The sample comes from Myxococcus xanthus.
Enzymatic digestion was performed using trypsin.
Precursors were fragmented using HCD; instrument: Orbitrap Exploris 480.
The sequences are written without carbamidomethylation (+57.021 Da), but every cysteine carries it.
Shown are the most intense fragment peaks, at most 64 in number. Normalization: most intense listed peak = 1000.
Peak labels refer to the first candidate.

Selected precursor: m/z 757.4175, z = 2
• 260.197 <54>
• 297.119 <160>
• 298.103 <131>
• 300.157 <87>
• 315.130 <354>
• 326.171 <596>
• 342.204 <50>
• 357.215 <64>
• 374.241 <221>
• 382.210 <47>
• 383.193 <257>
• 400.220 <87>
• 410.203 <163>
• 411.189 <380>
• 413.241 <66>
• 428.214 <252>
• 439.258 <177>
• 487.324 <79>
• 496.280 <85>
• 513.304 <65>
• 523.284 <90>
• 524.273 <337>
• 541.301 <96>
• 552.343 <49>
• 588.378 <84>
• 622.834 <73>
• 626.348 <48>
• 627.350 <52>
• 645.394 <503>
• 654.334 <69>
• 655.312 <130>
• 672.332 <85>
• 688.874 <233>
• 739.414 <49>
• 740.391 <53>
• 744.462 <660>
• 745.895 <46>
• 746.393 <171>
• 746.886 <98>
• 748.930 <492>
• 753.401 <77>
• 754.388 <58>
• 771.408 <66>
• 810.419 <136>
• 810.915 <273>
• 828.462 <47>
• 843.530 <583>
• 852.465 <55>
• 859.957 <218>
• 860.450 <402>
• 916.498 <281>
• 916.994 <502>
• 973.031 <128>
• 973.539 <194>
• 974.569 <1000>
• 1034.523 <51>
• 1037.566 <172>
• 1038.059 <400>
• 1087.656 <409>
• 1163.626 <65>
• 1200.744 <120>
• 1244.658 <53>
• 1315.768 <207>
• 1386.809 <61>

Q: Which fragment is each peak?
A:
| m/z | ion |
|---|---|
| 260.20 | y2 |
| 298.10 | b3 |
| 300.16 | internal ADL |
| 342.20 | internal DLL |
| 357.22 | y3-NH3 |
| 374.24 | y3 |
| 383.19 | a4 |
| 411.19 | b4 |
| 413.24 | internal ADLL |
| 487.32 | y4 |
| 496.28 | a5 |
| 524.27 | b5 |
| 588.38 | y5 |
| 645.39 | y6 |
| 744.46 | y7 |
| 843.53 | y8 |
| 973.54 | y9-NH3 |

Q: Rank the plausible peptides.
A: [Gln->pyro-Glu]-QADLLM[Oxidation]VVGTINLK
Match confidence: confident, 99%

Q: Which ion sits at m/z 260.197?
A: The identity of the m/z 260.197 peak is y2: the last 2 residues (LK), charge 1+.

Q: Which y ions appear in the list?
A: y2, y3, y4, y5, y6, y7 and y8.